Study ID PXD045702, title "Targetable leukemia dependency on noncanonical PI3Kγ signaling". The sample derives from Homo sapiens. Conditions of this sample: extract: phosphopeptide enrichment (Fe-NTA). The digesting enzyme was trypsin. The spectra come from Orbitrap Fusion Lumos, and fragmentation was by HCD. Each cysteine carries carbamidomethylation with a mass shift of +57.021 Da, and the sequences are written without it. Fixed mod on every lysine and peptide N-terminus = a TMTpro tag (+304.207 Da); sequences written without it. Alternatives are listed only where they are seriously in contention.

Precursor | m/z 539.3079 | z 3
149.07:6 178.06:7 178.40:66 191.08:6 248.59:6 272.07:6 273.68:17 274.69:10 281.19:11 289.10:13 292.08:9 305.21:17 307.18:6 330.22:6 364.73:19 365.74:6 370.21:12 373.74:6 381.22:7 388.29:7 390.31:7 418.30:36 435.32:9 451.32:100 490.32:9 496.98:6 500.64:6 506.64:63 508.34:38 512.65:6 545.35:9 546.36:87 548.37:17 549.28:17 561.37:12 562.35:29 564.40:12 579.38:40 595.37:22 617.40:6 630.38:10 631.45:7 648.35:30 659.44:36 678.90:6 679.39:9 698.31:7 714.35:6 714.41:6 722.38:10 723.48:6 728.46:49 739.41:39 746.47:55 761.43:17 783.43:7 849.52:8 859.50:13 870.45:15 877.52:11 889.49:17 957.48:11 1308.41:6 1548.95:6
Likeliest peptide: LQISMCQK
Conf.: 0.99
Modifications: only the fixed ones
Elemental formula: C57[13C]14H124N14[15N]4O19S2
Monoisotopic mass: 1614.9083 Da
Precursor error: -4.0 ppm
Share of listed intensity explained: 53%
Source protein: Peptidyl-prolyl cis-trans isomerase FKBP5 (FKBP5, Q13451)
Residues: 389-396
Organism: Homo sapiens
Order not shown by the fragments: none
Fragment annotation: 451.32 y1 | 579.38 y2 | 739.41 y3 | 370.21 y3²⁺ | 870.45 y4 | 957.48 y5 | 418.30 b1 | 546.36 b2 | 659.44 b3 | 746.47 b4 | 877.52 b5 | 561.37 y2-H2O | 562.35 y2-NH3 | 722.38 y3-NH3 | 728.46 b4-H2O | 859.50 b5-H2O | 390.31 a1 | 631.45 a3 | 849.52 a5 | 289.10 int(CQ) | 292.08 int(MC) | 305.21 whole tag